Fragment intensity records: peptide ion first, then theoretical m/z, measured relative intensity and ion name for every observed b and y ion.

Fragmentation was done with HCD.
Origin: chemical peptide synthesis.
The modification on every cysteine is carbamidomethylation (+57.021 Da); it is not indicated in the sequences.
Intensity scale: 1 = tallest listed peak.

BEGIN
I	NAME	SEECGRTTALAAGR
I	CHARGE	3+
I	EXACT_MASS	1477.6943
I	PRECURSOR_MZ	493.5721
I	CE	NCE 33
m/e;Int.;Annotation
175.119;0.040;y1+
187.611;0.006;y4++
217.082;0.213;b2+
232.140;0.025;y2+
244.153;0.009;y5++
303.178;0.091;y3+
346.124;0.023;b3+
374.215;0.235;y4+
410.666;0.002;b7++
458.770;0.009;y9++
461.190;0.004;b8++
487.281;0.240;y10++
496.709;0.003;b9++
558.336;0.082;y6+
567.296;0.414;y11++
588.769;0.002;b11++
631.817;1.000;y12++
659.383;0.029;y7+
696.338;0.081;y13++
719.278;0.009;b6+
760.431;0.032;y8+
820.325;0.006;b7+
921.373;0.008;b8+
992.410;0.035;b9+
1105.494;0.005;b10+
END

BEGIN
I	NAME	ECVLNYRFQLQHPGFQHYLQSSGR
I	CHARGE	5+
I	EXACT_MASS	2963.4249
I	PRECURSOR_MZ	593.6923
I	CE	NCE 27
m/e;Int.;Annotation
175.119;0.026;y1+
232.140;0.014;y2+
267.635;0.008;y5++
290.081;0.164;b2+
319.172;0.034;y3+
324.177;0.017;y6++
389.149;0.034;b3+
405.709;0.073;y7++
406.204;0.251;y4+
408.204;0.012;y10+++
459.562;0.294;y12+++
474.238;0.053;y8++
505.248;0.069;y13+++
534.263;0.497;y5+
541.758;0.007;b8++
547.934;0.010;y14+++
585.629;0.018;y15+++
605.787;0.009;b9++
611.802;0.032;y10++
628.315;0.012;y16+++
630.642;0.007;b15+++
640.313;0.100;y11++
647.347;0.578;y6+
662.329;0.014;b10++
677.338;0.186;y17+++
688.839;1.000;y12++
719.015;0.021;b17+++
757.368;0.114;y13++
783.726;0.030;y19+++
794.888;0.027;b12++
810.410;0.178;y7+
821.398;0.013;y14++
821.740;0.108;y20+++
843.414;0.008;b13++
853.750;0.008;b20+++
859.435;0.056;y21+++
877.940;0.016;y15++
945.459;0.015;b15++
947.469;0.028;y8+
1009.489;0.022;b16++
1015.503;0.010;y17++
1078.018;0.007;b17++
1279.618;0.007;y11+
1451.710;0.020;b11+
END

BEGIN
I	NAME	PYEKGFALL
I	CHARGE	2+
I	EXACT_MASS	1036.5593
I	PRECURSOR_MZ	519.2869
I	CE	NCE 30
m/e;Int.;Annotation
132.102;0.783;y1+
245.186;0.571;y2+
261.123;0.364;b2+
316.223;0.039;y3+
361.679;0.036;b6++
390.166;0.280;b3+
397.198;0.502;b7++
453.740;0.840;b8++
470.761;0.006;y8++
518.261;0.212;b4+
520.313;0.012;y5+
575.282;0.079;b5+
648.408;0.154;y6+
722.351;0.207;b6+
777.451;0.465;y7+
793.388;1.000;b7+
906.472;0.568;b8+
940.514;0.460;y8+
END

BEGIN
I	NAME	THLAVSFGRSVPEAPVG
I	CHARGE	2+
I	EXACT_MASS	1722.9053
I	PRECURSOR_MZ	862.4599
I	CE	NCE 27
m/e;Int.;Annotation
239.114;0.914;b2+
272.160;0.911;y3+
343.198;0.237;y4+
352.198;0.655;b3+
423.235;0.441;b4+
522.303;0.299;b5+
569.293;0.651;y6+
578.317;0.136;b11++
609.336;0.077;b6+
691.365;0.240;b13++
726.883;0.487;b14++
775.410;0.095;b15++
811.936;0.051;y16++
824.944;0.146;b16++
968.516;0.110;y10+
969.526;0.065;b9+
1056.558;0.053;b10+
1115.584;0.145;y11+
1155.627;1.000;b11+
1202.616;0.617;y12+
1301.685;0.338;y13+
1372.722;0.490;y14+
1381.722;0.264;b13+
1452.759;0.532;b14+
1485.806;0.459;y15+
END

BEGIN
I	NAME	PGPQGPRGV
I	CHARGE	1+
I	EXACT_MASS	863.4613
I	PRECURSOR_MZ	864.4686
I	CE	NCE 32
m/e;Int.;Annotation
155.081;0.277;b2+
380.193;1.000;b4+
428.262;0.575;y4+
437.214;0.394;b5+
485.283;0.506;y5+
690.368;0.731;b7+
710.394;0.448;y7+
747.390;0.218;b8+
767.416;0.296;y8+
END

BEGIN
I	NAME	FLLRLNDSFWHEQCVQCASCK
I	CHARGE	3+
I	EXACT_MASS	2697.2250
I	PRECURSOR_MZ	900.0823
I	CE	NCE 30
m/e;Int.;Annotation
147.113;0.504;y1+
307.143;0.773;y2+
394.175;0.697;y3+
625.243;0.581;y5+
703.784;0.774;y11++
715.372;0.475;b11++
779.894;0.710;b12++
843.923;1.000;b13++
872.499;0.974;b7+
913.874;0.622;y14++
1012.401;0.407;y8+
1037.502;0.413;b16++
1106.599;0.796;b9+
1140.459;0.342;y9+
1269.502;0.683;y10+
1292.679;0.946;b10+
END

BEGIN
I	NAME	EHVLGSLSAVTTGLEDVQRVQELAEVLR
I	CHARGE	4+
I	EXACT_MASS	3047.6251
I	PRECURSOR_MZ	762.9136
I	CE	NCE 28
m/e;Int.;Annotation
175.119;0.046;y1+
240.134;0.019;b4++
267.109;0.116;b2+
366.177;0.110;b3+
387.271;0.028;y3+
412.219;0.042;b8++
447.738;0.063;b9++
479.261;0.061;b4+
497.272;0.071;b10++
516.314;0.056;y4+
536.283;0.028;b5+
547.796;0.082;b11++
587.351;0.083;y5+
606.857;0.076;y10++
623.315;0.063;b6+
652.357;0.023;y17+++
670.886;0.115;y11++
700.435;0.068;y6+
720.420;0.210;y12++
736.399;0.077;b7+
777.934;0.265;y13++
805.407;0.145;b16++
823.431;0.078;b8+
829.478;0.067;y7+
842.455;0.564;y14++
894.468;0.283;b9+
898.997;0.290;y15++
927.508;1.000;y16++
957.536;0.084;y8+
978.031;0.527;y17++
993.536;0.155;b10+
1028.555;0.757;y18++
1056.605;0.039;y9+
1078.089;0.112;y19++
1094.584;0.020;b11+
1113.608;0.028;y20++
1175.106;0.021;b22++
END

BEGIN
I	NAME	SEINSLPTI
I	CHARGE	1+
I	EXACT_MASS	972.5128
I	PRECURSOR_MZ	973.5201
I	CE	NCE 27
m/e;Int.;Annotation
217.082;0.174;b2+
233.150;0.085;y2+
330.166;0.206;b3+
330.202;1.000;y3+
443.286;0.128;y4+
444.209;0.162;b4+
531.241;0.483;b5+
644.325;0.302;b6+
741.378;0.022;b7+
END

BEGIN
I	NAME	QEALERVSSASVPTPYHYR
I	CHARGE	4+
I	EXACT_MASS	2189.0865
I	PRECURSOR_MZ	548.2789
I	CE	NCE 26
m/e;Int.;Annotation
175.119;0.017;y1+
238.124;0.019;y3++
258.108;0.081;b2+
311.824;0.017;y7+++
338.182;0.042;y2+
368.182;0.583;y5++
418.706;0.058;y6++
442.230;0.020;b4+
467.233;0.869;y7++
475.241;0.121;y3+
516.767;0.070;y8++
536.275;0.067;b10++
540.615;0.027;y14+++
560.283;0.062;y9++
579.791;0.109;b11++
583.629;0.117;y15+++
595.801;0.044;y10++
621.323;0.168;y16+++
629.325;0.020;b12++
638.305;0.093;y4+
639.317;0.140;y11++
645.002;0.093;y17+++
735.357;1.000;y5+
836.405;0.132;y6+
933.458;0.531;y7+
1257.643;0.017;b12+
END

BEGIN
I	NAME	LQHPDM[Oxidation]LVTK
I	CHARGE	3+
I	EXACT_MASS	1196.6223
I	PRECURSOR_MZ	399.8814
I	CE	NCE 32
m/e;Int.;Annotation
147.113;0.651;y1+
190.108;0.027;b3++
242.150;0.110;b2+
248.160;1.000;y2+
347.229;0.387;y3+
369.666;0.117;b6++
379.209;0.374;b3+
410.218;0.234;y7++
460.313;0.164;y4+
478.747;0.111;y8++
591.289;0.170;b5+
607.348;0.120;y5+
722.375;0.108;y6+
738.324;0.201;b6+
819.428;0.655;y7+
851.408;0.087;b7+
END